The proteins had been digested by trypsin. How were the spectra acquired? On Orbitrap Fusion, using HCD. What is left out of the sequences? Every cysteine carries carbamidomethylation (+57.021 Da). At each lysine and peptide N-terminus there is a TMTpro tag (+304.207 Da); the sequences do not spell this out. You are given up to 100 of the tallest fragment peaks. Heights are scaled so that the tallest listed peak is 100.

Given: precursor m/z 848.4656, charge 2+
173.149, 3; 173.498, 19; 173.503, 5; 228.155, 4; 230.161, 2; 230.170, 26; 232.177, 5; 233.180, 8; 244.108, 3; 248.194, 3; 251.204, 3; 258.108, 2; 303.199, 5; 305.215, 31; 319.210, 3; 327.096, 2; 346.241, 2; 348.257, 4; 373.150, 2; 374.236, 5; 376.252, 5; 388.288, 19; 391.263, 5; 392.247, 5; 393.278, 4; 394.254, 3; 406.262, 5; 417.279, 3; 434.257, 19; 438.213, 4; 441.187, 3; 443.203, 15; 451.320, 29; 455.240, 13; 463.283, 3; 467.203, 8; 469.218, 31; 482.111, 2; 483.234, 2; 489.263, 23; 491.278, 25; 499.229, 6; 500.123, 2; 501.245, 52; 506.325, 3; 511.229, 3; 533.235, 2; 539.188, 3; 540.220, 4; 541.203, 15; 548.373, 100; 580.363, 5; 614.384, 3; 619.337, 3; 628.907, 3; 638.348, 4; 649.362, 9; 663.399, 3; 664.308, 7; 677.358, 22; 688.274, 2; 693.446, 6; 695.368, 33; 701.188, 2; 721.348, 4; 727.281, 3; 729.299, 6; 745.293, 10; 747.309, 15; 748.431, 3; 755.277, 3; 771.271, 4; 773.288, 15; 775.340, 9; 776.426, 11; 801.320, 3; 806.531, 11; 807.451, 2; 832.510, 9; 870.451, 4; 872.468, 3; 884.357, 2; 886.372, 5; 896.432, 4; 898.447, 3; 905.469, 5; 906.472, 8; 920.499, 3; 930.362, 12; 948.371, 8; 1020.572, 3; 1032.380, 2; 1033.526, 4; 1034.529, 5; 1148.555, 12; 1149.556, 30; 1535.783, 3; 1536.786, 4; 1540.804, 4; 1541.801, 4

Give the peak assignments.
y1 +K (451.320), y2 +P (548.373), y3 +D (663.399), y5 +EQ (920.499), b1 +E (434.257), b2 +G (491.278), b3 +W (677.358), b4 +V (776.426), b5 +E (905.469), b6 +Q (1033.526), b7 +D (1148.555), a1 (406.262), a2 (463.283), a3 (649.362), a4 (748.431), tag ion (305.215)

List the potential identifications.
EGWVEQDPK
Chance of being right: 99%

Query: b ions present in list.
b1, b2, b3, b4, b5, b6 and b7.

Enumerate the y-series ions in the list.
y1, y2, y3 and y5.

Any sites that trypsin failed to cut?
None were missed.